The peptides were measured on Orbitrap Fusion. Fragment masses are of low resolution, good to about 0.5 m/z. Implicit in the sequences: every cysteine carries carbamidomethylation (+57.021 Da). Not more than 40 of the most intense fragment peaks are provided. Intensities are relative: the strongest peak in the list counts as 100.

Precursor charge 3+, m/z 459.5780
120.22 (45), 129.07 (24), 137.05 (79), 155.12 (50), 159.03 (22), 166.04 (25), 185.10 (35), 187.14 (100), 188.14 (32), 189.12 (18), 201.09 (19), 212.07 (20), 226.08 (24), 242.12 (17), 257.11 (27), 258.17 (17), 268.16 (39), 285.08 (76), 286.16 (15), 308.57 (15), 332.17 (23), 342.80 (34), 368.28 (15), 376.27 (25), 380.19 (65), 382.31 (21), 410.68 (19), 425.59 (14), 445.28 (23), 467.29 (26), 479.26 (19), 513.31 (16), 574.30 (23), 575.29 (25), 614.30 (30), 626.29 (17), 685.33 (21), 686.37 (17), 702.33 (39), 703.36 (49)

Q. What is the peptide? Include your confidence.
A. FHVELHFSPGAK[Label:13C(6)15N(2)] - 99%

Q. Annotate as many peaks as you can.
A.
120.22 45 unknown
129.07 24 unknown
137.05 79 y1-H2O
155.12 50 y1
159.03 22 unknown
166.04 25 unknown
185.10 35 unknown
187.14 100 unknown
188.14 32 unknown
189.12 18 unknown
201.09 19 unknown
212.07 20 unknown
226.08 24 y2
242.12 17 unknown
257.11 27 a2 or b4 2+
258.17 17 unknown
268.16 39 unknown
285.08 76 b2
286.16 15 unknown
308.57 15 unknown
332.17 23 unknown
342.80 34 unknown
368.28 15 unknown
376.27 25 y7 2+
380.19 65 y4
382.31 21 b6 2+
410.68 19 y11 3+
425.59 14 unknown
445.28 23 unknown
467.29 26 y5
479.26 19 unknown
513.31 16 b4
574.30 23 unknown
575.29 25 unknown
614.30 30 y6
626.29 17 b5
685.33 21 unknown
686.37 17 unknown
702.33 39 unknown
703.36 49 unknown

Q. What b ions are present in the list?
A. b2, b4, b5 and b6.

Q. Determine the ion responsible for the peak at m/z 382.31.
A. m/z 382.31 is identified as b6 2+, representing the first 6 residues (FHVELH), charge 2+.

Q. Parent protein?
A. Inositol hexakisphosphate and diphosphoinositol-pentakisphosphate kinase 2 (PPIP5K2, O43314), residues 887 to 898.